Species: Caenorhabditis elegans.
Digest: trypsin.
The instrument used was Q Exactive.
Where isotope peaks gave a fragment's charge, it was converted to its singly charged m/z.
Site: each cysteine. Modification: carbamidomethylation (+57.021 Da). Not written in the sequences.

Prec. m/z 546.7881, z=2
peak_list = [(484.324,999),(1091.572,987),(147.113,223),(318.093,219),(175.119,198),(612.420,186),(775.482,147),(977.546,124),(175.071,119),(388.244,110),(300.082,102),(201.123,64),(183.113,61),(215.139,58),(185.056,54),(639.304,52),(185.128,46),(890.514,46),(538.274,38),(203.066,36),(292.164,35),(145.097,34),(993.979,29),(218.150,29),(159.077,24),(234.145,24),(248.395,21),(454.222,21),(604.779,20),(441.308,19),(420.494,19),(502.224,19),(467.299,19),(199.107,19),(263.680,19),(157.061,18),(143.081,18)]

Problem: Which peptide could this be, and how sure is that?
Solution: DSDYKPIVR
Match probability: 99%

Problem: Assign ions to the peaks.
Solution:
175.12,y1+
484.32,y4+
612.42,y5+
775.48,y6+
388.24,y6++
890.51,y7+
977.55,y8+
203.07,b2+
318.09,b3+
467.30,y4-NH3+
185.06,b2-H2O+
300.08,b3-H2O+
175.07,a2+
538.27,precursor-NH3++
292.16,YK internal